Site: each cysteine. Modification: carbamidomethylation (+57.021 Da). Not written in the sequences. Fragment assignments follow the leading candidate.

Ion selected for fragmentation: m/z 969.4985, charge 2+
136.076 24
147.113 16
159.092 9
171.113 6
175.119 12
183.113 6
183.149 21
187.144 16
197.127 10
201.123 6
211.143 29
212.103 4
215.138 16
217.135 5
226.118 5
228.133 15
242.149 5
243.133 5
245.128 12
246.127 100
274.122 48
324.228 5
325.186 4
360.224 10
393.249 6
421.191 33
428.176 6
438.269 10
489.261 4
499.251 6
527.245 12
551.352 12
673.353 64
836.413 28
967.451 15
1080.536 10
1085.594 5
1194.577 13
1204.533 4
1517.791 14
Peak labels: 147.11 is y1, 489.26 is y4, 673.35 is y6, 836.41 is y7, 967.45 is y8, 1080.54 is y9, 1194.58 is y10, 1517.79 is y13, 274.12 is b2, 421.19 is b3, 246.13 is a2, 183.15 is internal PL-28, 211.14 is internal PL, 217.14 is internal FP-28, 228.13 is internal LN, 245.13 is internal FP, 324.23 is internal PLL, 438.27 is internal PLLN, 527.25 is internal PSVNE, 551.35 is internal PLLNL, 136.08 is Imm-Y
Top candidate: CLFPLLNLMYPSVNEK - toss-up, 45%; CLFPLLNLMYPSENVK - toss-up, 45%
The fragments do not clearly separate these candidates.
Precursor neutral mass: 1936.982 Da

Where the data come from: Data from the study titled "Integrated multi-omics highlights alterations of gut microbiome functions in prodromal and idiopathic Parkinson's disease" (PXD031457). Sample details: organism: human gut metagenome; material: feces. Proteins were proteolysed with trypsin. Instrument: Q Exactive HF.